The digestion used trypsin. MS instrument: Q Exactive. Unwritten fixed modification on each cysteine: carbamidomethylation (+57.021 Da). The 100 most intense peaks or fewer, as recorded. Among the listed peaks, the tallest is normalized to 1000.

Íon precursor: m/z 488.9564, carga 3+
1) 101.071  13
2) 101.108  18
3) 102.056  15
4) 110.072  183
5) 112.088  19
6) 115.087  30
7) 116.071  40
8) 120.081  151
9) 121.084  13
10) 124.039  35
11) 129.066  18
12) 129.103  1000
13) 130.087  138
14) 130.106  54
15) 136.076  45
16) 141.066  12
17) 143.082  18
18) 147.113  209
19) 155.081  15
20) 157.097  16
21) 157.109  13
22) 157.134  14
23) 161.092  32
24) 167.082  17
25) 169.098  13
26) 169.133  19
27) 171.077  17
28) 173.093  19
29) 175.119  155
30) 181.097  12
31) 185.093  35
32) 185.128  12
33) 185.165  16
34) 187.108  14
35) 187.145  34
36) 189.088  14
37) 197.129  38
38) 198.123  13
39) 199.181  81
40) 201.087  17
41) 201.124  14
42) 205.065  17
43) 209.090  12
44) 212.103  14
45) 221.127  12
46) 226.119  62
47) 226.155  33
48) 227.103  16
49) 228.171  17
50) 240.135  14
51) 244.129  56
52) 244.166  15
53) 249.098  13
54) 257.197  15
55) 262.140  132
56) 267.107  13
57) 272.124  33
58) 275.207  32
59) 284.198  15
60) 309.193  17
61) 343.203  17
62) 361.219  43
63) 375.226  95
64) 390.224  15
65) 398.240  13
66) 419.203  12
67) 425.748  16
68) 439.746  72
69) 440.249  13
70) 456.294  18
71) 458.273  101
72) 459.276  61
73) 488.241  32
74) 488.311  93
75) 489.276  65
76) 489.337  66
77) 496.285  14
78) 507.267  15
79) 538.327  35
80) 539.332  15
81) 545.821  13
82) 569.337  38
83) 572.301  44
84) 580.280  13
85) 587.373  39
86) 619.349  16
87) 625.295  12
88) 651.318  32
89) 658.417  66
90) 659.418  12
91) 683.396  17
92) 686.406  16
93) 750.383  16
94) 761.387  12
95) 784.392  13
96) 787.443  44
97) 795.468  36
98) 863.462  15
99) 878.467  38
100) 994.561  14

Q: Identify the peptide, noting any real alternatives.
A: VKDKAQHAVILDK
Estimated confidence: confident, 99%
Alternatives: nothing close

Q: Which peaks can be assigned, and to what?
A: 101.071 is Q immonium, 101.108 is K immonium, 110.072 is H immonium, 129.103 is y1-H2O+, 130.087 is y1-NH3+, 130.106 is y1-H2O+ M+1, 147.113 is y1+, 228.171 is b2+, 244.129 is y2-H2O+, 262.140 is y2+, 284.198 is internal AVI, 343.203 is b3+, 375.226 is y3+, 398.240 is y7++, 439.746 is b8++, 440.249 is b8++ M+1, 545.821 is b10++, 587.373 is y5+, 619.349 is y11++, 658.417 is y6+, 659.418 is y6+ M+1, 683.396 is y12++, 795.468 is y7+, 994.561 is y9+